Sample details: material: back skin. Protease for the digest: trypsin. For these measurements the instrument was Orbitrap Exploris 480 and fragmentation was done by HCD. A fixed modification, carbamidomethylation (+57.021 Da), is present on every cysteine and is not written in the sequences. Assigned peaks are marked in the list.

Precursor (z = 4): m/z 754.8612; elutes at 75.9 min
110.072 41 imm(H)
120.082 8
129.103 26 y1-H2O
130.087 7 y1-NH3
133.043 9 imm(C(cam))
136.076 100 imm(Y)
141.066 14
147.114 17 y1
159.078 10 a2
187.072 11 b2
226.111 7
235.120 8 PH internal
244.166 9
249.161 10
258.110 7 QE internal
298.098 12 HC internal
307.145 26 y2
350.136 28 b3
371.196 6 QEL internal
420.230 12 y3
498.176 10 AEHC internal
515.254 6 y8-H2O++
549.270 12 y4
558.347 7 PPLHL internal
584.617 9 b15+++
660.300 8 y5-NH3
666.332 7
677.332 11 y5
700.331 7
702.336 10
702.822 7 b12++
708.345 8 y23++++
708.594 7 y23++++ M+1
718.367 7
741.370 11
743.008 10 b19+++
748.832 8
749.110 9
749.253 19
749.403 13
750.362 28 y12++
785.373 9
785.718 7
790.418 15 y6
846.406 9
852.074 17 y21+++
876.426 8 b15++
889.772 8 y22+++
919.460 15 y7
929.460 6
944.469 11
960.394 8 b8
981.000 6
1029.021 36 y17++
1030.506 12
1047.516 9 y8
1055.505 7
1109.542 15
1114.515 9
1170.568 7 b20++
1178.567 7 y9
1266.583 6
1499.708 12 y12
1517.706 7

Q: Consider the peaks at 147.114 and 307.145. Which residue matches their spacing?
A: The match is cysteine (C) with carbamidomethylation: gap 160.031, residue mass 160.031.

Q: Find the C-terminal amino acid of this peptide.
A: Lysine, K.

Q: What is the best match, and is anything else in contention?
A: ADYLAEHCPPLHLPHSMQELQELCK (prob. 99%)